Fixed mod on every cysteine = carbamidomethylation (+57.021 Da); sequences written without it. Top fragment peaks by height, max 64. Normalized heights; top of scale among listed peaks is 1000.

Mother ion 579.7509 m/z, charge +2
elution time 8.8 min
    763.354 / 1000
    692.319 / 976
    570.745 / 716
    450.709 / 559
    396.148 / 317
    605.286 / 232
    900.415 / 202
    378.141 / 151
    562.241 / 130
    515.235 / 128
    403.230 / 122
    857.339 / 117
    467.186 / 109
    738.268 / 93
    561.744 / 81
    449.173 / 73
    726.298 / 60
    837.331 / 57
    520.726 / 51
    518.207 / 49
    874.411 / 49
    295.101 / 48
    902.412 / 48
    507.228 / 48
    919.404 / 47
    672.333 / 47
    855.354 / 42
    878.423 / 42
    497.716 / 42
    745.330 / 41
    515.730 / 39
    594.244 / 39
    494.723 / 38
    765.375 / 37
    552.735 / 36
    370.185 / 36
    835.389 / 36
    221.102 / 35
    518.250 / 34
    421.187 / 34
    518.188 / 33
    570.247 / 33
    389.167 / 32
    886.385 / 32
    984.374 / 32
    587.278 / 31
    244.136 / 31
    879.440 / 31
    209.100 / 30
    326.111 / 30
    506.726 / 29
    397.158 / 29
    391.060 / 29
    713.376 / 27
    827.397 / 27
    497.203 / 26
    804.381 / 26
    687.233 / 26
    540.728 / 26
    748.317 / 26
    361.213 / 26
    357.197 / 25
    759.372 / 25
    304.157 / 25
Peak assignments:
304.157	y2+
403.230	y3+
518.250	y4+
605.286	y5+
692.319	y6+
763.354	y7+
900.415	y8+
450.709	y8++
515.235	y9++
396.148	b3+
467.186	b4+
855.354	b8+
984.374	b9+
587.278	y5-H2O+
745.330	y7-H2O+
506.726	y9-NH3++
378.141	b3-H2O+
449.173	b4-H2O+
738.268	b7-H2O+
837.331	b8-H2O+
570.745	parent-H2O++
389.167	internal-SSDV
Best hit: EEHASSDVER (confidence 0.99)
Modified residues: none | Elemental formula: C45H71N15O21 | Share of listed intensity explained: 74% | Backbone bonds with an ion: 9 of 9 | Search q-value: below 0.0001 | Taxon: Homo sapiens | Neutral mass: 1157.487 Da | Cleavage: one end was not made by the enzyme

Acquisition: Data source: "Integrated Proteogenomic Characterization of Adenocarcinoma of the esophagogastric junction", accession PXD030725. The sample is from Homo sapiens. The protein sample was treated with trypsin for digestion. The experiment used autoflex as its mass spectrometer.